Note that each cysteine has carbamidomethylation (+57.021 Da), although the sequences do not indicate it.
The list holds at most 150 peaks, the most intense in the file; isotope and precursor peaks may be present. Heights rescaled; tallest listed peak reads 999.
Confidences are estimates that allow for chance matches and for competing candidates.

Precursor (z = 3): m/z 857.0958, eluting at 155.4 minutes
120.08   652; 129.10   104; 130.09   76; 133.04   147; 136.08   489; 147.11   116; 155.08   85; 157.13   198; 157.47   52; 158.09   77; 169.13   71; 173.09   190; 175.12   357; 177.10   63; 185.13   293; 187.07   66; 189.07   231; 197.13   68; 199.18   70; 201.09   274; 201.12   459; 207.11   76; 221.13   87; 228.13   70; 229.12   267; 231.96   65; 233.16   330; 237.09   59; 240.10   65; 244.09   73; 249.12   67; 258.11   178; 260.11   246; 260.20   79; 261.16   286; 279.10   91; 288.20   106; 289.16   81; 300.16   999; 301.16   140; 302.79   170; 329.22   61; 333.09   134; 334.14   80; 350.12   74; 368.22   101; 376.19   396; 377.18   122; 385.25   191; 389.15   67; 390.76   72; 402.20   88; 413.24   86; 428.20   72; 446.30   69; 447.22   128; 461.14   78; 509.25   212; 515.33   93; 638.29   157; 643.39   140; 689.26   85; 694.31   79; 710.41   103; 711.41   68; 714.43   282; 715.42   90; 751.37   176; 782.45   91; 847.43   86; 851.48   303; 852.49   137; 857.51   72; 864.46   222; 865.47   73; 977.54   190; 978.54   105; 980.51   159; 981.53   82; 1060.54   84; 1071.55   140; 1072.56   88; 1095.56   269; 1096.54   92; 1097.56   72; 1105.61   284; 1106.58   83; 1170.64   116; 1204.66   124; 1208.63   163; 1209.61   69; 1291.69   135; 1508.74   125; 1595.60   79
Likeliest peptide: LADIFIDLCGDQIDEHAQNLIR
Confidence: very strong, 99%
Mods: only the fixed ones | Chemical formula: C111H177N31O37S | Precursor error: +0.5 ppm | Matched intensity: 39% | Backbone bonds with an ion: 12 of 21 | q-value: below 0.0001 | Precursor neutral mass: 2568.266 Da
Fragment annotation: 120.08 immonium F, 133.04 immonium C(cam), 157.13 a2, 158.09 y1-NH3, 175.12 y1, 185.13 b2, 288.20 y2, 300.16 b3, 301.16 b3 13C, 333.09 int CGD, 376.19 int DIF, 385.25 a4, 389.15 int DLC, 413.24 b4, 447.22 int ADIF, 461.14 int CGDQ, 515.33 y4, 643.39 y5, 714.43 y6, 851.48 y7, 852.49 y7 13C, 1095.56 y9, 1208.63 y10, 1508.74 y13

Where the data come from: Organisms in this study: Candida albicans and Proteus mirabilis HI4320. Recorded for this sample: strain: HI4320; medium: KBM cell culture medium; treatment: none (unconditioned medium); time: 5 h. Protease: trypsin. The measurements were made on Q Exactive HF.